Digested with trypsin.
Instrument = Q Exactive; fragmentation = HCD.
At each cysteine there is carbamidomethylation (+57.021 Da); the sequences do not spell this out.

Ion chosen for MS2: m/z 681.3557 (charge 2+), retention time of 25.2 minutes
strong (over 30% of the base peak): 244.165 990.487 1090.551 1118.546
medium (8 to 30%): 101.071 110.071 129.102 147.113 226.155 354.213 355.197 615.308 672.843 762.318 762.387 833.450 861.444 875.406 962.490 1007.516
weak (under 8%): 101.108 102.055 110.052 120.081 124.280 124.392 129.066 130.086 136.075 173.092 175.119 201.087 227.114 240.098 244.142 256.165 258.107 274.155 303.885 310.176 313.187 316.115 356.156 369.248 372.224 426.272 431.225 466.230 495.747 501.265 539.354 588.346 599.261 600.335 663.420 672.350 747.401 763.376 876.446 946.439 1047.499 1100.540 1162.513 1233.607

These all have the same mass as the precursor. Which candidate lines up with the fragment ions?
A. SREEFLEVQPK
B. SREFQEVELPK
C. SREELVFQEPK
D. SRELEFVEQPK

Option D: SRELEFVEQPK. b and y ions matched in the spectrum: 9 for A, 4 for B, 9 for C and 14 for D.

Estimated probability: 99%
Labelled peaks: 101.07 -> Q immonium; 101.11 -> K immonium; 102.06 -> E immonium; 120.08 -> F immonium; 129.10 -> y1-H2O; 130.09 -> y1-NH3; 147.11 -> y1; 226.16 -> y2-H2O; 227.11 -> b2-NH3; 240.10 -> int. EQ-H2O; 244.14 -> b2; 244.17 -> y2; 258.11 -> int. EQ; 354.21 -> y3-H2O; 355.20 -> y3-NH3; 356.16 -> b3-NH3; 372.22 -> y3; 431.23 -> b7++; 495.75 -> b8++; 501.27 -> y4; 600.34 -> y5; 615.31 -> b5; 672.35 -> p-H2O++; 672.84 -> p-NH3++; 747.40 -> y6; 833.45 -> a7; 861.44 -> b7; 876.45 -> y7; 962.49 -> a8; 990.49 -> b8; 1090.55 -> a9; 1100.54 -> b9-H2O; 1118.55 -> b9